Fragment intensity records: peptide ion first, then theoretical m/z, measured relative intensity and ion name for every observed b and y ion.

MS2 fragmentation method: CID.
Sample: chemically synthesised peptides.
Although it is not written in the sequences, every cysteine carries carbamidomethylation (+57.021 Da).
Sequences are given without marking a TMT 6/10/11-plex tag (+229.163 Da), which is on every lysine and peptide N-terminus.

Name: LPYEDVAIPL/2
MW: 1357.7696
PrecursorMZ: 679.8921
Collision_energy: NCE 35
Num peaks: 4
229.1547 340 y2+
342.2387 10 y3+
1017.5454 80 b7+
1130.6295 999 b8+

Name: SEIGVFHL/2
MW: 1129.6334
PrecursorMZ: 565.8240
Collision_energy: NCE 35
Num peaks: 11
269.1608 210 y2+
343.2052 10 y6++
416.2292 130 y3+
446.2448 60 b2+
500.2767 999 b7++
515.2977 829 y4+
559.3289 20 b3+
616.3503 80 b4+
685.4032 30 y6+
715.4188 430 b5+
862.4872 989 b6+

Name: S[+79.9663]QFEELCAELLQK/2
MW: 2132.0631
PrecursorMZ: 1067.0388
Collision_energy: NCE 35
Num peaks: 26
376.2757 639 y1+
397.1686 170 b1+
504.3343 430 y2+
525.2272 140 b2+
545.8101 50 y7++
617.4184 300 y3+
666.8734 60 y9++
672.2955 999 b3+
730.5024 669 y4+
731.3947 100 y10++
801.3381 430 b4+
859.5450 360 y5+
868.9581 130 y12++
930.5822 909 y6+
1043.4648 829 b6+
1090.6128 799 y7+
1203.4955 739 b7+
1274.5326 130 b8+
1332.7395 559 y9+
1403.5752 300 b9+
1461.7821 280 y10+
1516.6592 150 b10+
1608.8505 170 y11+
1629.7433 170 b11+
1736.9091 170 y12+
1757.8019 200 b12+

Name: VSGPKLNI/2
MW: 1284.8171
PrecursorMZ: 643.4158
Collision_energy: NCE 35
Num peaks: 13
329.2386 340 b1+
416.2707 190 b2+
464.3050 320 b5++
473.2921 130 b3+
520.8470 430 b6++
570.3448 10 b4+
577.8685 879 b7++
716.4868 10 y4+
813.5396 200 y5+
870.5610 340 y6+
927.6028 20 b5+
957.5930 999 y7+
1040.6869 20 b6+

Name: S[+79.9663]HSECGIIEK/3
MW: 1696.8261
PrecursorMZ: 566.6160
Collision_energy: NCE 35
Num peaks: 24
309.7048 50 y3++
366.2469 20 y4++
375.6547 40 b4++
376.2757 290 y1+
394.7576 10 y5++
455.6700 140 b5++
474.7729 40 y6++
484.1808 450 b6++
505.3183 679 y2+
534.2275 719 b2+
539.2942 90 y7++
540.7228 999 b7++
582.8102 20 y8++
597.2648 440 b8++
618.4024 749 y3+
621.2595 20 b3+
661.7861 270 b9++
731.4865 40 y4+
750.3021 40 b4+
788.5079 70 y5+
910.3328 10 b5+
948.5386 10 y6+
967.3542 20 b6+
1080.4382 40 b7+

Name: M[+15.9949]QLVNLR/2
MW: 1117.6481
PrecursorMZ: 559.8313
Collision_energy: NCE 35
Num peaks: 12
175.1190 493 y1+
288.2030 192 y2+
377.2056 410 b1+
402.2459 233 y3+
501.3144 329 y4+
505.2642 260 b2+
614.3984 383 y5+
618.3483 547 b3+
717.4167 944 b4+
742.4570 999 y6+
831.4596 712 b5+
944.5436 602 b6+

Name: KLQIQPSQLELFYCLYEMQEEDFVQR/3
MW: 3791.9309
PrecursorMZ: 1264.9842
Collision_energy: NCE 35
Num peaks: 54
402.2459 30 y3+
414.7890 20 b3++
535.3604 110 b5++
549.3143 170 y4+
587.4281 50 b1+
627.4027 60 b7++
664.3413 110 y5+
691.4320 150 b8++
700.5121 40 b2+
737.3194 20 y11++
747.9741 150 b9++
793.3839 140 y6+
812.4954 500 b10++
828.5707 40 b3+
869.0374 739 b11++
922.4265 290 y7+
941.6548 170 b4+
942.5716 739 b12++
955.4084 50 y14++
1024.1033 420 b13++
1028.9426 60 y15++
1050.4851 280 y8+
1069.7134 450 b5+
1085.4846 40 y16++
1104.1185 220 b14++
1160.6606 649 b15++
1166.7661 50 b6+
1181.5255 370 y9+
1206.5480 80 y18++
1242.1923 529 b16++
1253.7982 20 b7+
1270.5773 10 y19++
1306.7136 999 b17++
1310.5681 370 y10+
1362.6196 180 y21++
1372.2338 450 b18++
1381.8568 70 b8+
1426.6489 30 y22++
1436.2631 470 b19++
1473.6315 470 y11+
1494.9408 80 b9+
1500.7844 300 b20++
1565.3057 340 b21++
1586.7156 250 y12+
1603.7623 40 y25++
1622.8192 400 b22++
1623.9834 290 b10+
1696.3534 300 b23++
1737.0675 180 b11+
1745.8876 120 b24++
1746.7462 729 y13+
1809.9169 250 b25++
1884.1359 90 b12+
1909.8096 260 y14+

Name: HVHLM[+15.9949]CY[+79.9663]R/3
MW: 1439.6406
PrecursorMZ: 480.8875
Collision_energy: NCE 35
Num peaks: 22
175.1190 40 y1+
184.1182 10 b1++
209.5779 30 y2++
233.6524 10 b2++
289.5933 110 y3++
302.1819 999 b3++
358.7239 400 b4++
363.1110 30 y4++
367.2291 260 b1+
418.1486 50 y2+
419.6530 400 y5++
432.2416 210 b5++
466.2975 589 b2+
488.1825 60 y6++
512.2569 30 b6++
537.7167 70 y7++
578.1793 300 y3+
603.3564 470 b3+
633.7717 110 b7++
716.4405 30 b4+
725.2147 360 y4+
838.2987 210 y5+

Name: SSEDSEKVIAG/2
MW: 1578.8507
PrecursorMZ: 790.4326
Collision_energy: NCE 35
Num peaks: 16
317.2022 20 b1+
404.2343 20 b2+
533.2769 50 b3+
611.3218 200 b7++
648.3038 430 b4+
660.8560 799 b8++
716.4868 110 y5+
717.3980 999 b9++
735.3358 20 b5+
752.9166 629 b10++
845.5294 10 y6+
864.3784 80 b6+
932.5614 280 y7+
1047.5884 50 y8+
1176.6310 10 y9+
1263.6630 30 y10+

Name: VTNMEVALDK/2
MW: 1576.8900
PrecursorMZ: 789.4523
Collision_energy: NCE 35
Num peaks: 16
329.2386 180 b1+
376.2757 999 y1+
430.2863 80 b2+
491.3027 190 y2+
544.3292 150 b3+
604.3867 200 y3+
675.3697 519 b4+
774.4922 250 y5+
804.4123 320 b5+
903.4807 509 b6+
974.5178 250 b7+
1034.5753 140 y7+
1087.6019 150 b8+
1148.6183 170 y8+
1202.6288 949 b9+
1249.6660 420 y9+

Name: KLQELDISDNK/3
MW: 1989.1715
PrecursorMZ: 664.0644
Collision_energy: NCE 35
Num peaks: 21
294.2177 10 b1++
350.7597 20 b2++
376.2757 30 y1+
414.7890 70 b3++
479.3103 170 b4++
490.3187 220 y2+
535.8524 100 b5++
587.4281 20 b1+
593.3658 999 b6++
605.3456 80 y3+
649.9078 210 b7++
692.3776 210 y4+
693.4238 90 b8++
750.9373 340 b9++
805.4617 190 y5+
807.9588 30 b10++
920.4886 80 y6+
957.6133 20 b4+
1033.5728 40 y7+
1162.6154 20 y8+
1185.7244 20 b6+